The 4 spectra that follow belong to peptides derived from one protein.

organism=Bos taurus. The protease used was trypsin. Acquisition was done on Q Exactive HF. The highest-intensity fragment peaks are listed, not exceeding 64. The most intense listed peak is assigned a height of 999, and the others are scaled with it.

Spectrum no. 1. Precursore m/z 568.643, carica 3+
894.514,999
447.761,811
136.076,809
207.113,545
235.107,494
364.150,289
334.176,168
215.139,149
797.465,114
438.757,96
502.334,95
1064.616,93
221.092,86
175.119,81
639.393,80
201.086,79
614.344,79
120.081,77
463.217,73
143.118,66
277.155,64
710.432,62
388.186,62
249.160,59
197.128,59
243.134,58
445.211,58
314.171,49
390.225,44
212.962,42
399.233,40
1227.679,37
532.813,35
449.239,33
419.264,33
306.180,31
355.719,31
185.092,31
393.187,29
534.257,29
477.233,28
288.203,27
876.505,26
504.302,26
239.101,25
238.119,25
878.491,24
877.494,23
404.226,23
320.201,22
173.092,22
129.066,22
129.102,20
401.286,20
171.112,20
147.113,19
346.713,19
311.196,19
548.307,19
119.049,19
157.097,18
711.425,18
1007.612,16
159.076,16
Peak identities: y1 +R (175.119), y2 +L (288.203), y3 +L (401.286), y4 +T (502.334), y5 +H (639.393), y5 2+ (320.201), y6 +A (710.432), y6 2+ (355.719), y7 +S (797.465), y7 2+ (399.233), y8 +P (894.514), y8 2+ (447.761), y9 2+ +I (504.302), y10 +G (1064.616), y10 2+ (532.813), y11 +Y (1227.679), y11 2+ (614.344), b2 +YA (235.107), b3 +E (364.150), b4 +I (477.233), y5-H2O 2+ (311.196), y6-H2O 2+ (346.713), y7-H2O 2+ (390.225), y8-H2O (876.505), y8-NH3 (877.494), y8-H2O 2+ (438.757), a2 (207.113), a4 (449.239), GI-CO internal (143.118), PS-CO internal (157.097), SA internal (159.076), GI internal (171.112), AE-CO internal (173.092), PS internal (185.092), TL-H2O internal (197.128), AE internal (201.086), TL internal (215.139), YG internal (221.092), EI internal (243.134), IY-CO internal (249.160), IY internal (277.155), AEI internal (314.171), IYG internal (334.176), PSAH internal (393.187), EIYG internal (463.217), imm(Y) (136.076), y8-NH3 isotope (878.491)
Likeliest peptide: YAEIYGIPSAHTLLR
Estimated confidence: secure, 99%

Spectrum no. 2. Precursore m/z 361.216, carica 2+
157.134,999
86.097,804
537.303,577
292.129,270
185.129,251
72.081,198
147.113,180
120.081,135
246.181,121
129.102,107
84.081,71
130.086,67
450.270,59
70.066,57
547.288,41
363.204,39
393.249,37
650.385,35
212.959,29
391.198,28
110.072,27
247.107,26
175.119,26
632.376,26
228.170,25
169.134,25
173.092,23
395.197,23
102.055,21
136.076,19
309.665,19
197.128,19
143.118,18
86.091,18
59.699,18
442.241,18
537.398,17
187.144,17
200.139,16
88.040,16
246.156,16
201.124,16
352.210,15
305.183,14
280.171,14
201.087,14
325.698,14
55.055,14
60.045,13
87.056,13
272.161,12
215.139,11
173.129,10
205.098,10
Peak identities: y1 +K (147.113), y2 +V (246.181), y3 +F (393.249), y4 +G (450.270), y5 +S (537.303), y6 +L (650.385), y6 2+ (325.698), b2 +AL (185.129), b3 +S (272.161), y1-H2O (129.102), y1-NH3 (130.086), y2-H2O (228.170), y6-H2O (632.376), a2 (157.134), precursor-H2O 2+ (352.210), LS-CO internal (173.129), LS internal (201.124), GF internal (205.098), SGF internal (292.129), SGFV internal (391.198), imm(S) (60.045), imm(V) (72.081), imm(K-NH3) (84.081), imm(L/I) (86.097), imm(F) (120.081)
Likeliest peptide: ALSGFVK
Estimated confidence: secure, 99%

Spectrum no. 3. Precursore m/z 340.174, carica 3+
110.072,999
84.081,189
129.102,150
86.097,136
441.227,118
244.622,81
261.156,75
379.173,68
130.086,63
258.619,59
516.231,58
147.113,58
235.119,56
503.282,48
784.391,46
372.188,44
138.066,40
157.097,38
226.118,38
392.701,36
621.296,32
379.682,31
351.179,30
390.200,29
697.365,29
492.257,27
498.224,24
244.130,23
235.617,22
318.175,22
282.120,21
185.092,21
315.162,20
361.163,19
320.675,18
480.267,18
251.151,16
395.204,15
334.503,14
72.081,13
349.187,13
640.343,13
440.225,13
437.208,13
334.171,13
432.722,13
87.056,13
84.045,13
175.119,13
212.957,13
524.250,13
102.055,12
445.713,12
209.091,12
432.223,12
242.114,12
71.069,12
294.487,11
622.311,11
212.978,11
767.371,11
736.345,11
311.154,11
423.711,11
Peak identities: y1 +K (147.113), y2 +N (261.156), y3 +E (390.200), y4 +L (503.282), y5 +H (640.343), y5 2+ (320.675), y6 +G (697.365), y6 2+ (349.187), y7 +S (784.391), y7 2+ (392.701), y8 2+ +P (441.227), y8 3+ (294.487), b2 +HP (235.119), b4 +SG (379.173), b5 +H (516.231), b5 2+ (258.619), b6 2+ +L (315.162), b7 2+ +E (379.682), y1-H2O (129.102), y1-NH3 (130.086), y2-NH3 (244.130), y3-H2O (372.188), y7-NH3 (767.371), y8-H2O 2+ (432.223), b4-H2O (361.163), b5-H2O (498.224), a4 (351.179), precursor-H2O 3+ (334.171), PS-CO internal (157.097), PS internal (185.092), PSG internal (242.114), HL internal (251.151), SGH internal (282.120), SGHL internal (395.204), PSGHL internal (492.257), PSGHLE internal (621.296), imm(E-H2O) (84.045), imm(K-NH3) (84.081), imm(L/I) (86.097), imm(N) (87.056), imm(E) (102.055), imm(H) (110.072), precursor-H2O 3+ isotope (334.503)
Likeliest peptide: HPSGHLENK
Estimated confidence: secure, 99%

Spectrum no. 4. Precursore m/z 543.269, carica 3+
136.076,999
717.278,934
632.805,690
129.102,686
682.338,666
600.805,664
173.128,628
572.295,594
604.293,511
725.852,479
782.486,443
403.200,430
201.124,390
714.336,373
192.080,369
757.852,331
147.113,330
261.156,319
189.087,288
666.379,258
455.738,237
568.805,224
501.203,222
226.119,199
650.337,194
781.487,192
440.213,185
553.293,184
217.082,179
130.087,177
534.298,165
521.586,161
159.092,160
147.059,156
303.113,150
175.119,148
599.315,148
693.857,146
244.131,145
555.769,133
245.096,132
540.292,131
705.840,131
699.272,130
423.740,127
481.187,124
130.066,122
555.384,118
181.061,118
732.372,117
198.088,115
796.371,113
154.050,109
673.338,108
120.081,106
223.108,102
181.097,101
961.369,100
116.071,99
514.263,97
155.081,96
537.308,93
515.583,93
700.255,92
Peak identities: y1 +R (175.119), y6 (796.371), y9 2+ +GEK (555.769), y11 2+ +GP (632.805), y12 2+ +Y (714.336), y13 2+ +S (757.852), b2 +LS (201.124), b11 2+ (604.293), y6-CH4SO (732.372), y11-CH4SO 2+ (600.805), y12-CH4SO 2+ (682.338), y13-CH4SO 2+ (725.852), b4-H2O (403.200), a2 (173.128), imm(Y) (136.076)
Likeliest peptide: LSYGPGEKDM(ox)IVM(ox)R
Estimated confidence: probable, 90%

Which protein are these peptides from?
Alpha-aminoadipic semialdehyde synthase, mitochondrial (AASS, A8E657).

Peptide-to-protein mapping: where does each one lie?
YAEIYGIPSAHTLLR (708-722), ALSGFVK (733-739), LSYGPGEKDMIVMR (826-839), HPSGHLENK (846-854).

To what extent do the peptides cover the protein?
The protein has 926 residues and they cover 45 of them (5%).